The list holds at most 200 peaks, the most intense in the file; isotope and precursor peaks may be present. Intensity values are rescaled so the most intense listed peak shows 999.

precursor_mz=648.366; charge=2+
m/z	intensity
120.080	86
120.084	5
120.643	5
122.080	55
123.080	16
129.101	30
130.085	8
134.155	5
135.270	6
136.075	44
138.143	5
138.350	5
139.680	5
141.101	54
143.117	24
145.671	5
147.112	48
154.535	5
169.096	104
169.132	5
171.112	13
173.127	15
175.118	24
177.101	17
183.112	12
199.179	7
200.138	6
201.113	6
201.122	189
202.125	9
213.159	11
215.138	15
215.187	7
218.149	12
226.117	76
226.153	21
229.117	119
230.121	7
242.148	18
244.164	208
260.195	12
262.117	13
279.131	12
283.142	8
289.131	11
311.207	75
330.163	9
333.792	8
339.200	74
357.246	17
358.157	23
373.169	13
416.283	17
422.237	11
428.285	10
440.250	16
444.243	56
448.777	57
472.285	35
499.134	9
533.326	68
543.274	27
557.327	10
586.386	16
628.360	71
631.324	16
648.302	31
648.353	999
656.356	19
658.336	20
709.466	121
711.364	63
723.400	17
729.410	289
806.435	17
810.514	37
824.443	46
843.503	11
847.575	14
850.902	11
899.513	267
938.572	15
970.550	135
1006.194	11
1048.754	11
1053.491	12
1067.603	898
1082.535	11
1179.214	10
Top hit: VEPAGITAEALPK
Estimated probability: 99%
Formula: C58H98N14O19
Theoretical neutral mass: 1294.7133 Da
Matched intensity: 54%
Bonds covered: 10 of 12
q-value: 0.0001
Measured neutral mass: 1294.717 Da
Order taken from the database: V1-E2, G5-I6
Peak labels:
* 147.112 = y(1)+
* 244.164 = y(2)+
* 357.246 = y(3)+
* 428.285 = y(4)+
* 557.327 = y(5)+
* 628.360 = y(6)+
* 729.410 = y(7)+
* 899.513 = y(9)+
* 970.550 = y(10)+
* 1067.603 = y(11)+
* 229.117 = b(2)+
* 129.101 = y(1)-H2O+
* 130.085 = y(1)-NH3+
* 226.153 = y(2)-H2O+
* 201.122 = a(2)+
* 141.101 = internal PA-CO
* 143.117 = internal GI-CO
* 169.096 = internal PA
* 171.112 = internal GI
* 215.138 = internal IT
* 226.117 = internal PAG
* 242.148 = internal AGI
* 339.200 = internal PAGI
* 373.169 = internal TAEA
* 440.250 = internal PAGIT
* 202.125 = a(2)+ isotope
* 230.121 = b(2)+ isotope

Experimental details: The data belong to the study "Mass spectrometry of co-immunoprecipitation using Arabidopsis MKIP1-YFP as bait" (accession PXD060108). In terms of species, the sample is from Arabidopsis thaliana. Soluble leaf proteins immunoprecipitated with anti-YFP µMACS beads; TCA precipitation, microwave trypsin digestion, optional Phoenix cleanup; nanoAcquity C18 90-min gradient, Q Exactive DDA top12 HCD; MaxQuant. Sample conditions: strain: Col-0; extract: anti-YFP co-immunoprecipitate. Digestion: trypsin. MS instrument: Q Exactive. The peak lists were processed by MaxQuant, which moves fragments of known charge to their 1+ m/z.